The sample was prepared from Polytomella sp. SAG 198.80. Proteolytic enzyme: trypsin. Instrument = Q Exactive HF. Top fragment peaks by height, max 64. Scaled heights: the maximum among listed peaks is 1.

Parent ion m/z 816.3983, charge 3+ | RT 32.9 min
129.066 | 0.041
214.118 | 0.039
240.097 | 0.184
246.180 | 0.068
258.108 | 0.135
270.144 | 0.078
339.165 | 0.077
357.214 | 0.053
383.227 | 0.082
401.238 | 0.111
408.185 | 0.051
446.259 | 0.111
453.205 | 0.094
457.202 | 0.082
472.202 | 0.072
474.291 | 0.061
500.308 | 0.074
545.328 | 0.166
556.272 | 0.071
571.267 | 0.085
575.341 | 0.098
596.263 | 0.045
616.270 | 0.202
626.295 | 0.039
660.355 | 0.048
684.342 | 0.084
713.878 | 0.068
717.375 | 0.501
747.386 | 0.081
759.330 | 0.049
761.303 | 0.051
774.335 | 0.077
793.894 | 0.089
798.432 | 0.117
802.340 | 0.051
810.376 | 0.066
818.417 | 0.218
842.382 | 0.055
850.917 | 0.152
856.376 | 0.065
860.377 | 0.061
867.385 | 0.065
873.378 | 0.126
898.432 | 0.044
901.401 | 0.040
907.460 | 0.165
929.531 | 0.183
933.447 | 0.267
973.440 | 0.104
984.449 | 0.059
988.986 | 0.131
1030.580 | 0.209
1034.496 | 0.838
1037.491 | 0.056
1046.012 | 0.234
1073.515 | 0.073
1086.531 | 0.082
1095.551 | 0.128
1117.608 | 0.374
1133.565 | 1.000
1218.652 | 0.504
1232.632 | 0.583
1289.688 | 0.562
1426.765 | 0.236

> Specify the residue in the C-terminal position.
It is lysine (K).

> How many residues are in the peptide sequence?
It contains 22 residues.

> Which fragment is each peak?
246.180 y2; 446.259 y4; 545.328 y5; 660.355 y6; 717.375 y7; 929.531 y9; 1030.580 y10; 1117.608 y11; 1218.652 y12; 1289.688 y13; 1426.765 y14; 713.878 y14++; 793.894 y15++; 850.917 y16++; 907.460 y17++; 988.986 y18++; 1046.012 y19++; 1095.551 y20++; 258.108 b2; 357.214 y3-H2O; 798.432 y8-H2O; 1037.491 y19-NH3++; 1086.531 y20-H2O++; 240.097 b2-H2O; 339.165 b3-H2O; 453.205 b4-H2O; 616.270 b5-H2O; 214.118 int VN; 401.238 int STLV

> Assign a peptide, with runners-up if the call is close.
EQVNYINC(cam)HATSTLVGDVAEVK (99%)

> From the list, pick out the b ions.
b2.